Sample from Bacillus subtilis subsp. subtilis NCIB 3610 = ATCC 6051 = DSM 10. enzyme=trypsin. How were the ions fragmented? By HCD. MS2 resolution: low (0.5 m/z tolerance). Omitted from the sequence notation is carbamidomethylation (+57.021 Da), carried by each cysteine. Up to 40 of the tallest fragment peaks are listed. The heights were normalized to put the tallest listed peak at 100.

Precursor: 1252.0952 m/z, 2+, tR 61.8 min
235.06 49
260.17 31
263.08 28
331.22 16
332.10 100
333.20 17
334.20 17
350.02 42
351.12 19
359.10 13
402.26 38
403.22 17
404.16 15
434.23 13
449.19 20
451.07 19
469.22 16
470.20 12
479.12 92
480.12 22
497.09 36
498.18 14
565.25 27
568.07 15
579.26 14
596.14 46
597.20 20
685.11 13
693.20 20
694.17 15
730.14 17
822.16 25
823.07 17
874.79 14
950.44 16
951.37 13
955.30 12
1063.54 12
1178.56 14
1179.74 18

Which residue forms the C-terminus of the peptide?
K, lysine.

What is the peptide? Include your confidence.
1) DFSFVCPTELEDLQEQYAALK [near certain]

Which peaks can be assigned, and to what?
332.10: b3-H2O
479.12: b4-H2O
235.06: a2
596.14: b5
350.02: b3
402.26: y4
497.09: b4
260.17: y2
263.08: b2
565.25: y5
822.16: y7
480.12: b4-H2O isotope
597.20: b5 isotope
693.20: y6
469.22: a4
331.22: y3
950.44: y8
568.07: a5
498.18: b4 isotope
1178.56: y10
1063.54: y9